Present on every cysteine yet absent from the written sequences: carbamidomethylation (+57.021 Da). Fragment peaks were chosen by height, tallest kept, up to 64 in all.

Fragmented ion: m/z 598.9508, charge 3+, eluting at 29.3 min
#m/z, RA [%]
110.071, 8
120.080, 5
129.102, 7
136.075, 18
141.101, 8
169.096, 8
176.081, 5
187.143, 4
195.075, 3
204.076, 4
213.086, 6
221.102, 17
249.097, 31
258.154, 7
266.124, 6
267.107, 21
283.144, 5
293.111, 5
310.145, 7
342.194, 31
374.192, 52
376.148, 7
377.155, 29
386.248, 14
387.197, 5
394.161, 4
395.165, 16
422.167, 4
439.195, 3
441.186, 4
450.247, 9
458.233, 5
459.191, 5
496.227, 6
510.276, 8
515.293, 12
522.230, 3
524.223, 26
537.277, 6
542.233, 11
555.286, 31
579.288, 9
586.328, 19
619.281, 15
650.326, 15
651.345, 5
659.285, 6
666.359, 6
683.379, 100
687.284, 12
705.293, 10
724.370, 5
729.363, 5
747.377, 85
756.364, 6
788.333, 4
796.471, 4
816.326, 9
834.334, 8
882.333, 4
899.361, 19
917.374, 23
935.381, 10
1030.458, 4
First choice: EHQFYETLPAEM[+15.9949]RK [0.99]
PTMs: oxidation on M12; Share of listed intensity explained: 77%; From protein: Inositol hexakisphosphate kinase 2 (IP6K2, Q9UHH9); Species: Homo sapiens; Stretches of unproven order: E1-H2, M12-K14
Identified fragments: 683.379 -> y6-CH4SO; 747.377 -> y6; 374.192 -> y6(2+); 342.194 -> y6-CH4SO(2+); 249.097 -> b2-H2O; 377.155 -> b3-H2O; 524.223 -> b4-H2O; 917.374 -> b7-H2O; 267.107 -> b2; 586.328 -> y5-CH4SO; 136.075 -> immonium Y; 395.165 -> b3; 650.326 -> y5; 386.248 -> y3-CH4SO; 687.284 -> b5-H2O; 515.293 -> y4-CH4SO; 542.233 -> b4; 935.381 -> b7; 705.293 -> b5; 816.326 -> b6-H2O; 579.288 -> y4; 450.247 -> y3; 169.096 -> internal PA; 834.334 -> b6; 110.071 -> immonium H; 141.101 -> internal PA-CO; 376.148 -> internal YET-H2O; 129.102 -> y1-H2O; 756.364 -> y12-NH3(2+); 266.124 -> internal HQ; 459.191 -> b7-H2O(2+); 293.111 -> internal YE; 120.080 -> immonium F; 729.363 -> y6-H2O; 1030.458 -> b8-H2O; 394.161 -> internal YET; 439.195 -> internal QFY

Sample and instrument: Biological source: Homo sapiens. Cleavage enzyme: trypsin. Fragmentation: HCD.